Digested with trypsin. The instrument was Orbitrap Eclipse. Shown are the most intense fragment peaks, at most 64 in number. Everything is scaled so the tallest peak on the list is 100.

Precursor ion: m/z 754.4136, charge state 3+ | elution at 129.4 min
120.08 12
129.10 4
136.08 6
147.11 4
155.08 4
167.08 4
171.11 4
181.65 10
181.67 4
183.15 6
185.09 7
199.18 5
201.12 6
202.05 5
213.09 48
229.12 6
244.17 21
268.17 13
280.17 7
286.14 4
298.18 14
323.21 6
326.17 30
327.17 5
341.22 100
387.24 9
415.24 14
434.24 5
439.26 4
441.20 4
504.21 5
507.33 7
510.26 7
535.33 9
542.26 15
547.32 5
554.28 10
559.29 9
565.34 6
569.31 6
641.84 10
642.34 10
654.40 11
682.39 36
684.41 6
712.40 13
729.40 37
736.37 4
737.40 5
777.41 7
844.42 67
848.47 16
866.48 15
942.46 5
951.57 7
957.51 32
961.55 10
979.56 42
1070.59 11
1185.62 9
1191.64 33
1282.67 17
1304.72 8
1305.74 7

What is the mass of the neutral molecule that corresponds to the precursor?
2260.219 Da, which is the difference m/z − 1.00728 multiplied by 3.

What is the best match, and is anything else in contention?
FPGLPGLPSLPDIIDGLW[Dioxidation]PPK, probable, 90%

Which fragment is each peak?
mz,ion
120.08,imm(F)
129.10,y1-H2O
147.11,y1
155.08,internal-PG
167.08,internal-PS-H2O
171.11,y3²⁺
185.09,internal-PS
201.12,internal-SL
213.09,internal-PD
229.12,internal-DI
244.17,y2
268.17,internal-PGL
280.17,internal-LPS-H2O
286.14,internal-IDG
298.18,internal-LPS
323.21,y3-H2O
326.17,internal-LPD
341.22,y3
387.24,a4
415.24,b4
439.26,internal-LPDI
504.21,internal-DGLW[Dioxidation]
510.26,internal-PSLPD
535.33,internal-PGLPGL
542.26,y4-NH3
554.28,internal-PDIID
559.29,y4
565.34,internal-PGLPSL
569.31,b6
641.84,y11²⁺
642.34,y11²⁺ M+1
654.40,a7
682.39,b7
729.40,y6
844.42,y7
848.47,b9-H2O
866.48,b9
951.57,a10
957.51,y8
961.55,b10-H2O
979.56,b10
1070.59,y9
1185.62,y10
1191.64,b12
1282.67,y11
1304.72,b13

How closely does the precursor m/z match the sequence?
The error is +2.0 ppm, given a calculated m/z of 754.4121.

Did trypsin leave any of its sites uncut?
Zero.